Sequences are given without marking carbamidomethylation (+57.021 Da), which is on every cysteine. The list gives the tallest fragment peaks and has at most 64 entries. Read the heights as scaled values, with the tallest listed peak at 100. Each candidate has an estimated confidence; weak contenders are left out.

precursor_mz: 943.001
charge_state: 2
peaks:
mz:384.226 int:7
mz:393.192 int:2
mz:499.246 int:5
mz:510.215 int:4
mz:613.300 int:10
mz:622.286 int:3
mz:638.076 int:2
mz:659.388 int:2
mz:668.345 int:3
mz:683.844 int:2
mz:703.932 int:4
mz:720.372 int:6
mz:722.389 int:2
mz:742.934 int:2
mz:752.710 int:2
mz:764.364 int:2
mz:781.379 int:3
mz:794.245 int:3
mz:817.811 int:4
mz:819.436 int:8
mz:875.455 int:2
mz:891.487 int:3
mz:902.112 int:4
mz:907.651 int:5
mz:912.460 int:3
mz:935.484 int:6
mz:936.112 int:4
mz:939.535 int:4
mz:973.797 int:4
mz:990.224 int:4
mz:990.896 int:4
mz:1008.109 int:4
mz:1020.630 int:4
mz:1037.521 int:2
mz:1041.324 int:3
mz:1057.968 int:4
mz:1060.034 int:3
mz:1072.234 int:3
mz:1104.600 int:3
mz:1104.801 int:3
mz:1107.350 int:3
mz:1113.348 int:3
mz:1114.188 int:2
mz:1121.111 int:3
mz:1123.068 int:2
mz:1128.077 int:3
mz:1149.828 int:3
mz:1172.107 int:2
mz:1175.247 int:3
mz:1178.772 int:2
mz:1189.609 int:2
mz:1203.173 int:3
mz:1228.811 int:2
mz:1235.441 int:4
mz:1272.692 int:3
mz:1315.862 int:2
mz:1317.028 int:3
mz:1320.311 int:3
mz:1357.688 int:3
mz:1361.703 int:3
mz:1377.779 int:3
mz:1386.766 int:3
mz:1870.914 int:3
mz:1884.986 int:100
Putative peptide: NIGVDNPAAK[hydroxyisobutyryl]VLVDMSR (0.90)
Modifications: hydroxyisobutyrylation on K10
Elemental formula: C80H137N23O27S
Calculated monoisotopic mass: 1883.9775 Da
Explained intensity: 50%
Bond coverage: 8 of 16
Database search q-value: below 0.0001
Organism: Mus musculus
Residues the ladder does not order: N1-V4, P7-A8, A9-K10, L12-V13, M15-R17
Fragment matches: {"y3": 393.19, "y6": 720.37, "y7": 819.44, "y9": 1104.60, "y11": 1272.69, "y12": 1386.77, "b4": 384.23, "b5": 499.25, "b6": 613.30, "b8": 781.38, "b13": 1377.78, "b8-NH3": 764.36, "prec": 1884.99}

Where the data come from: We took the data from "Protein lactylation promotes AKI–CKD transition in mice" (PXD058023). Sample: Mus musculus. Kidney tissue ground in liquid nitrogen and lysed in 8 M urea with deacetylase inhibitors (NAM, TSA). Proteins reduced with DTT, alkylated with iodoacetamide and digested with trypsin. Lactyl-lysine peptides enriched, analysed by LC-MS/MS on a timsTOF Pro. Sample conditions: material: kidney. Enzymatic digestion was performed using trypsin. The measurements were made on timsTOF Pro. Peaks come from MaxQuant's processed lists, in which most multiply charged fragments are given as 1+.